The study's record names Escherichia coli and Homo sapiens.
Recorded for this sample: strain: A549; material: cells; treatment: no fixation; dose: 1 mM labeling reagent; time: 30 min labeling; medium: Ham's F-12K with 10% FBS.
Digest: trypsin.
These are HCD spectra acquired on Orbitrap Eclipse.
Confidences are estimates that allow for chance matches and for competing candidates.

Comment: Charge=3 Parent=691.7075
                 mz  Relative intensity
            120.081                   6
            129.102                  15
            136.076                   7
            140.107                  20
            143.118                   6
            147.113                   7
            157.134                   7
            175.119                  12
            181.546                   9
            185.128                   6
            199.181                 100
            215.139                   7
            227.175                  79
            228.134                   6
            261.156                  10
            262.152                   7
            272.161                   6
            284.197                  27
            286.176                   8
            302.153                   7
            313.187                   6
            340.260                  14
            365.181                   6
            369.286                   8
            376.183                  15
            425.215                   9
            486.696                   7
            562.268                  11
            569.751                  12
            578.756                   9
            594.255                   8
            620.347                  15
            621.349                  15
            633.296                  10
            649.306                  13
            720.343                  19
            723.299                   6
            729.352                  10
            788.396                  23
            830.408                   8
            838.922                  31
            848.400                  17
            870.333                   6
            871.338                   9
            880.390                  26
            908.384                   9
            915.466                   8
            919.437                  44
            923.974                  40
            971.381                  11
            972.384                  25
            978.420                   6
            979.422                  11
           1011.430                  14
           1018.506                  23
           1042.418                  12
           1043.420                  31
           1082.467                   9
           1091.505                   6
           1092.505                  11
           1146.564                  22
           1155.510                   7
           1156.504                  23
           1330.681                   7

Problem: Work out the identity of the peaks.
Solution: imm Y at 136.076, y1 at 175.119, a2 at 199.181, LT internal at 215.139, b2 at 227.175, QV internal at 228.134, GLT internal at 272.161, b3 at 284.197, TK[+56.0262] internal at 286.176, K[+56.0262]Q internal at 313.187, y3 at 425.215, y4 at 562.268, y5 at 649.306, y6 at 720.343, y14 2+ at 788.396, y15-NH3 2+ at 830.408, y15 2+ at 838.922, y7 at 848.400, y17-NH3 2+ at 915.466, y8 at 919.437, y17 2+ at 923.974, y9 at 1018.506, y10 at 1146.564, y11 at 1330.681

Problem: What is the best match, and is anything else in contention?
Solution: {"LLGLTGSTK[+56.0262]QVAQASHSYR": "90%"}

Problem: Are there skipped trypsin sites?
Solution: None were missed.

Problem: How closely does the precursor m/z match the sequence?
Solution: Calculated m/z 691.7078 implies an error of -0.4 ppm.

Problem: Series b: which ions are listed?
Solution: b2 and b3.